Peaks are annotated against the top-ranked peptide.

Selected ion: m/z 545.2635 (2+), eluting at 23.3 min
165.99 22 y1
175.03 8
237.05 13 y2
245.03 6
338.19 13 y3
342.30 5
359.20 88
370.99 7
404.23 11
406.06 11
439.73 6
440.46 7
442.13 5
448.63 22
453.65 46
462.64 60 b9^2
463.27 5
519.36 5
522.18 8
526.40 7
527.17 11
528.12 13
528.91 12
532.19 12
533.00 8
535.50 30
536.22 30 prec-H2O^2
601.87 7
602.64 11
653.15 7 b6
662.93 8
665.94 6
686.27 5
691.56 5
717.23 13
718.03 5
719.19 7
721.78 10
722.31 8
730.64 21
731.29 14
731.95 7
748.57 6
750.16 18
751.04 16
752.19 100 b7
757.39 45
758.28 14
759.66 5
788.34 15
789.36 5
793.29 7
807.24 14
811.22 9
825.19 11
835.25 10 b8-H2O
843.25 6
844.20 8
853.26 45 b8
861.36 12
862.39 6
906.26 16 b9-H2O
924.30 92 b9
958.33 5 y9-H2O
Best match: LSDHEAVTAF (98%)
Formula: C48H72N12O17
Precursor error: -1.3 ppm
Share of listed intensity explained: 39%
Backbone bonds with an ion: 4 of 9
Protein's organism: Halobacterium salinarum
Measured neutral mass: 1088.512 Da
Cleavage: one end was not made by the enzyme

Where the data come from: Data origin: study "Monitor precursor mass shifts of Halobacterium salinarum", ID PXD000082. The study's record names Halobacterium salinarum and Homo sapiens. The sample: strain: NRC-1; material: gas vesicle-depleted cell lysate; medium: complex Halobacterium medium with trace metals (CM+). The proteins underwent trypsin digestion. Fragment spectra were generated by CID and measured on LTQ Orbitrap. Fragment tolerance: 0.5 m/z.